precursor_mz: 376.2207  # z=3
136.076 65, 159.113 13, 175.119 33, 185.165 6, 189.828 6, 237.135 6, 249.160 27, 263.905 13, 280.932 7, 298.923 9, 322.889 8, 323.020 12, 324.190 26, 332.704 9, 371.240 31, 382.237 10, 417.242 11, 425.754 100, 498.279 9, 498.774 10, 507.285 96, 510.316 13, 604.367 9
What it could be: {"LYSVHRPVR": 0.99}
PTMs: none; Chemical formula: C51H83N17O12; Monoisotopic mass: 1125.6407 Da; Mass error: -0.4 ppm; Intensity explained: 84%; Bond coverage: 6 of 8; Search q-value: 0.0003; From protein: Microfibrillar-associated protein 5 (Mfap5, Q9QZJ6); Protein positions: 85-93; Taxon: Mus musculus; Observed mass: 1125.640 Da; Order not shown by the fragments: H5-R6, P7-V8
Fragment matches:
425.754 → y7^2
507.285 → y8^2
136.076 → Imm-Y
175.119 → y1
371.240 → y3
249.160 → a2
324.190 → y5-NH3^2
510.316 → y4-NH3
417.242 → y7-NH3^2
382.237 → y6^2
498.774 → y8-NH3^2
332.704 → y5^2
498.279 → y8-H2O^2
237.135 → internal VH

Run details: The sample was obtained from Mus musculus. Sample conditions: material: soleus muscle fiber sarcoplasm, laser-microdissected; extract: tryptic digest. For digestion, trypsin was used. The spectra were recorded on Q Exactive.